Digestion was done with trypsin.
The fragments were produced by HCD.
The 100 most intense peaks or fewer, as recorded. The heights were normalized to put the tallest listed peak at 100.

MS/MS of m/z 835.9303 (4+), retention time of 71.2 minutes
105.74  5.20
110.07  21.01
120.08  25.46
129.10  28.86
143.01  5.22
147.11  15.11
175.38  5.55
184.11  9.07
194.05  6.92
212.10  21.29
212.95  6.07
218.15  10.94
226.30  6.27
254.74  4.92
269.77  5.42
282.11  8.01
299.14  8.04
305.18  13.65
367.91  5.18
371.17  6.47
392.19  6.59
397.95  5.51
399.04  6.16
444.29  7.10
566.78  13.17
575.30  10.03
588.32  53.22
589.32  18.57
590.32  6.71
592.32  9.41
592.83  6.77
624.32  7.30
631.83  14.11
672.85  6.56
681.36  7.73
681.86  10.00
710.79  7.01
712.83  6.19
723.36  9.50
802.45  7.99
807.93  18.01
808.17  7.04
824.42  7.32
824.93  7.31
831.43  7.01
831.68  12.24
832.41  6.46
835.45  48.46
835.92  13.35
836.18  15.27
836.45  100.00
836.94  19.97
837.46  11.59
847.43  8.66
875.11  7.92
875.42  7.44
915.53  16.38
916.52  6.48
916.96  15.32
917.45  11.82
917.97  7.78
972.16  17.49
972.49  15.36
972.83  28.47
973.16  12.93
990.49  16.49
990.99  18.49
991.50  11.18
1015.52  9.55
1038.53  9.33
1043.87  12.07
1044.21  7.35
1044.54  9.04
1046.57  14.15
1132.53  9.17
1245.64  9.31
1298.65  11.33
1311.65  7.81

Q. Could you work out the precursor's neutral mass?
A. Neutral mass: 3339.692 Da; formula: (m/z − 1.00728) × 4.

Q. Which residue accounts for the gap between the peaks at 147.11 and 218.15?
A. A difference of 71.04 is observed; it matches alanine (A), residue mass 71.04.

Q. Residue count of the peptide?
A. Residues: 29.

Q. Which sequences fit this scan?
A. NPSKPRPNEELVFGQTFTDHMLTIPWSAK 99%

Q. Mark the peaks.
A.
y(1) 147.11
y(2) 218.15
y(3) 305.18
y(5) 588.32
y(7) 802.45
y(8) 915.53
y(9) 1046.57
y(10)²⁺ 592.32
y(11) 1298.65
y(14)²⁺ 824.42
y(16)²⁺ 916.96
y(17)²⁺ 990.49
y(25)³⁺ 972.16
y(27)³⁺ 1043.87
b(2) 212.10
b(3) 299.14
b(10)²⁺ 575.30
b(11)²⁺ 631.83
b(12)²⁺ 681.36
b(15)²⁺ 847.43
y(1)-H2O 129.10
b(3)-NH3 282.11
b(10)-NH3 1132.53
b(10)-NH3²⁺ 566.78
b(11)-NH3 1245.64
b(12)-NH3²⁺ 672.85
b(23)-H2O²⁺ 1311.65
a(2) 184.11
parent-H2O⁴⁺ 831.43
parent-NH3⁴⁺ 831.68
parent⁴⁺ 835.92
PWS internal 371.17
imm(H) 110.07
imm(F) 120.08
y(5) 13C 589.32
y(10)²⁺ 13C 592.83
b(12)²⁺ 13C 681.86
y(14)²⁺ 13C 824.93
parent⁴⁺ 13C 836.18
y(16)²⁺ 13C 917.45
y(25)³⁺ 13C 972.49
y(25)³⁺ 13C2 972.83
y(25)³⁺ 13C3 973.16
y(17)²⁺ 13C 990.99
y(17)²⁺ 13C2 991.50
y(27)³⁺ 13C 1044.21
y(27)³⁺ 13C2 1044.54

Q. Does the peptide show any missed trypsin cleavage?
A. No missed sites.

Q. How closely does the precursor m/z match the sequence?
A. The deviation from the calculated m/z of 835.9250 is +6.3 ppm.